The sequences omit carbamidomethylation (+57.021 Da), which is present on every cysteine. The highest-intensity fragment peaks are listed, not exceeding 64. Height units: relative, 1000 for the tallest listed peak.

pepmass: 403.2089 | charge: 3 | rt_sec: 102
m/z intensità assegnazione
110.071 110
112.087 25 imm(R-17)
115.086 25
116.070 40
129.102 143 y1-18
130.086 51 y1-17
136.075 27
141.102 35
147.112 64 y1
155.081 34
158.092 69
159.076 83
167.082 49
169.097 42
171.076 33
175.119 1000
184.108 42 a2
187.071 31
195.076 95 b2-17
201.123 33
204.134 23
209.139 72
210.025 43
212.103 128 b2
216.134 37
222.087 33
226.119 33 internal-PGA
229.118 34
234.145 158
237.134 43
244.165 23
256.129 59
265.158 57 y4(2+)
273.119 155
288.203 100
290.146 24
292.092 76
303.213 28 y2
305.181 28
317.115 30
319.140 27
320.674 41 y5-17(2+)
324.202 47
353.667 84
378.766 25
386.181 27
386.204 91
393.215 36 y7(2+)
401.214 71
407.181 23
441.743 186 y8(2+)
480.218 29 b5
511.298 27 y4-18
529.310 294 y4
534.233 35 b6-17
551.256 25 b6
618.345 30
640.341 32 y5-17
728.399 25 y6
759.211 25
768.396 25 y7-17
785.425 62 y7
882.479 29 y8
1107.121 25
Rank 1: NPNPGAQPERK (probable, 90%)
Modified residues: none | Formula: C50H82N18O17 | Monoisotopic mass: 1206.6105 Da | Intensity explained: 33% | Bond coverage: 8 of 10 | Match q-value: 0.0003

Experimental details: Enzyme used for proteolysis: trypsin. Which instrument? Q Exactive.